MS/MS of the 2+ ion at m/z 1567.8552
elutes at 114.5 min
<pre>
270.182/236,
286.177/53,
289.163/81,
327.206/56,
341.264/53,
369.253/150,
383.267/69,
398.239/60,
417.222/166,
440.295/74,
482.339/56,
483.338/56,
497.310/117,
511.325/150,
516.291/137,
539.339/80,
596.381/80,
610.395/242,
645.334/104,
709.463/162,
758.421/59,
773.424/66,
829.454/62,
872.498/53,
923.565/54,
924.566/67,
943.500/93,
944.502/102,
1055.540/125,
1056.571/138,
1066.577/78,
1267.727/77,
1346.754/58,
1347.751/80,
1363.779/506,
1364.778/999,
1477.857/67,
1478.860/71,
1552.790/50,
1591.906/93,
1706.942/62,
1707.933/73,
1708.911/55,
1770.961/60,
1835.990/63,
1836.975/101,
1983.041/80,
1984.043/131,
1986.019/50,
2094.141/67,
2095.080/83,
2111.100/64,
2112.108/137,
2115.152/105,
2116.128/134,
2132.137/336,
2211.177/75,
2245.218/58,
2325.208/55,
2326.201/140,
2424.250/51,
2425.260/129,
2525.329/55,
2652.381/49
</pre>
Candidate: SVVLSAFSVLPPLAQLALASDGETHEELLK
How sure: 60%
Next best: something unlisted (prob. 40%)
Neutral mass: 3133.696 Da
Marked peaks:
ion	m/z
b3	286.177
b8-H2O	773.424
b9-H2O	872.498
y9	1055.540
y20^2	1066.577
y20	2132.137
y21	2245.218

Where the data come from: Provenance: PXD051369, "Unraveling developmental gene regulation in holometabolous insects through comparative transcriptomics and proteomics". The sample derives from Bombyx mori. Sample conditions: material: whole animal; time: pupa, day 3 post-pupation; stage: pupa. Protease: trypsin. Acquisition details: instrument Orbitrap Exploris 480, fragmentation HCD.